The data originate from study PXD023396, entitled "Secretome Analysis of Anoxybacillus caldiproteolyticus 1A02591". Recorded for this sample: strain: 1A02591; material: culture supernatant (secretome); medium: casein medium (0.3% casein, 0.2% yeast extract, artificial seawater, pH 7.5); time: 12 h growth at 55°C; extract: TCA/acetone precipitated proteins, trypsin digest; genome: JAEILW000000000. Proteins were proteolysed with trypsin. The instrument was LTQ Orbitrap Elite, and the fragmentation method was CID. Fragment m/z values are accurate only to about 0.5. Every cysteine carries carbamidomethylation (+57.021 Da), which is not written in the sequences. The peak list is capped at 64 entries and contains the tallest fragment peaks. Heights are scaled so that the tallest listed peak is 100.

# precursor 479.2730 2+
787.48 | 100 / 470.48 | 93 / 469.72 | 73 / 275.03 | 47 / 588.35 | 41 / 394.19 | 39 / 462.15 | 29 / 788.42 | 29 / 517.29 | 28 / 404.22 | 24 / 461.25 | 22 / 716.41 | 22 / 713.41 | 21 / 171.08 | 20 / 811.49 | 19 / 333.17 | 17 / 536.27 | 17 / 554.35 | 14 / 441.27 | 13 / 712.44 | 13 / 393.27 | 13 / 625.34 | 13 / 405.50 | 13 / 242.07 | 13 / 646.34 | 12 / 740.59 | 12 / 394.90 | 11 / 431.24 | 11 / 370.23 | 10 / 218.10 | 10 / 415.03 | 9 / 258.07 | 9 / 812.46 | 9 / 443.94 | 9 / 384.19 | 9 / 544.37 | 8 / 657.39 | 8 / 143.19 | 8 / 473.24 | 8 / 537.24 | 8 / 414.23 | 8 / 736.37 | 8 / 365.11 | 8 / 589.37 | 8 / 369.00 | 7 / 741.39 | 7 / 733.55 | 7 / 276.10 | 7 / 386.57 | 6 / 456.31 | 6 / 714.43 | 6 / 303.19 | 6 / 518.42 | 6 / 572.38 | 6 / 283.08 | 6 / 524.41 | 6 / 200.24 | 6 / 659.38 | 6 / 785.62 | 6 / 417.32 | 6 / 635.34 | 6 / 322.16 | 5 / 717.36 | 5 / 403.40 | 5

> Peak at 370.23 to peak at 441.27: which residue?
Delta = 71.04; match: alanine (A) (residue mass 71.04).

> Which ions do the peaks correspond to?
218.10 (y2); 333.17 (y3); 404.22 (y4); 517.29 (y5); 588.35 (y6); 716.41 (y7); 787.48 (y8); 394.19 (y8²⁺); 443.94 (y9²⁺); 171.08 (b2); 242.07 (b3); 370.23 (b4); 441.27 (b5); 554.35 (b6); 625.34 (b7); 811.49 (b9); 200.24 (y2-H2O); 536.27 (b6-H2O); 143.19 (a2); 712.44 (a8); 470.48 (precursor-H2O²⁺); 518.42 (y5 13C); 537.24 (b6-H2O 13C); 589.37 (y6 13C); 717.36 (y7 13C); 788.42 (y8 13C); 812.46 (b9 13C)

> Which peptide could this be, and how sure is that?
AVAQALADAK
Estimated confidence: 99%
Close rivals: none close

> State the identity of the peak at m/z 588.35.
m/z 588.35 is labelled y6, which refers to the last 6 residues (ALADAK), charge 1+.

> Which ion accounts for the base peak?
The peak at m/z 787.48 is the ion y8, which here means the last 8 residues (AQALADAK), charge 1+.